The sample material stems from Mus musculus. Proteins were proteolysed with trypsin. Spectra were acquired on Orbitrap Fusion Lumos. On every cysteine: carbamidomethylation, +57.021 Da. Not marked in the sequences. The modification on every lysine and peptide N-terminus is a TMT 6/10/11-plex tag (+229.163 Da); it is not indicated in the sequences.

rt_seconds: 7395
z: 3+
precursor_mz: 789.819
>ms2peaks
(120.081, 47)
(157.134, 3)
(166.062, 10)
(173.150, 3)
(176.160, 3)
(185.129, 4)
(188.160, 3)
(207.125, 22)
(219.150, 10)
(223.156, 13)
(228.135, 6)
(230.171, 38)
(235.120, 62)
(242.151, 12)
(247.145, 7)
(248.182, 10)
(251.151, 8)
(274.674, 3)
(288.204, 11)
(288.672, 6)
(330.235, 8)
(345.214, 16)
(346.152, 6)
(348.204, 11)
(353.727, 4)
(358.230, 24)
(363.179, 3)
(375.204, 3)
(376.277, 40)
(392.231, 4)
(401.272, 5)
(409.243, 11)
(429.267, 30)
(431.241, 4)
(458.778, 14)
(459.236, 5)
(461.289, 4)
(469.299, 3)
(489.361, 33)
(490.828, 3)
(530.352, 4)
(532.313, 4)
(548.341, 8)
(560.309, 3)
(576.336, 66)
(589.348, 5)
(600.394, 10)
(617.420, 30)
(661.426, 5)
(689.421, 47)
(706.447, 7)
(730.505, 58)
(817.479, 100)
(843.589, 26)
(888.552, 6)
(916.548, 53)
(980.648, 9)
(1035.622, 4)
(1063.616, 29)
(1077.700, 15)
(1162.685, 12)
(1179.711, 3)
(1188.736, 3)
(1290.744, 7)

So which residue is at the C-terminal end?
K, lysine.

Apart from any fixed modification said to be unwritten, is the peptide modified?
Modifications to report: none.

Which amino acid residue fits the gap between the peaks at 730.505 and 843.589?
The residue matching the gap of 113.084 is leucine or isoleucine (L/I), residue mass 113.084.

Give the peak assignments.
376.277 (y1+), 489.361 (y2+), 617.420 (y3+), 730.505 (y4+), 843.589 (y5+), 980.648 (y6+), 490.828 (y6++), 1077.700 (y7+), 358.230 (b1+), 429.267 (b2+), 576.336 (b3+), 689.421 (b4+), 817.479 (b5+), 916.548 (b6+), 1063.616 (b7+), 1162.685 (b8+), 1290.744 (b9+), 600.394 (y3-NH3+), 1188.736 (y8-NH3+), 330.235 (a1+), 401.272 (a2+), 548.341 (a3+), 661.426 (a4+), 888.552 (a6+), 1035.622 (a7+), 207.125 (int PH-CO), 219.150 (int VF-CO), 223.156 (int HI-CO), 228.135 (int QV), 235.120 (int PH), 242.151 (int LQ), 247.145 (int VF), 251.151 (int HI), 348.204 (int PHI), 363.179 (int QPH), 375.204 (int QVF), 461.289 (int PHIL), 589.348 (int PHILQ), 120.081 (immonium F), 230.171 (cleaved tag)

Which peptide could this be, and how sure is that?
- QAFLQVFVQPHILQLK - very strong, 99%

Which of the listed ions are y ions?
y1, y2, y3, y4, y5, y6 and y7.

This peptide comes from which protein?
Neural cell adhesion molecule 2 (Ncam2, O35136), residues 293 to 308.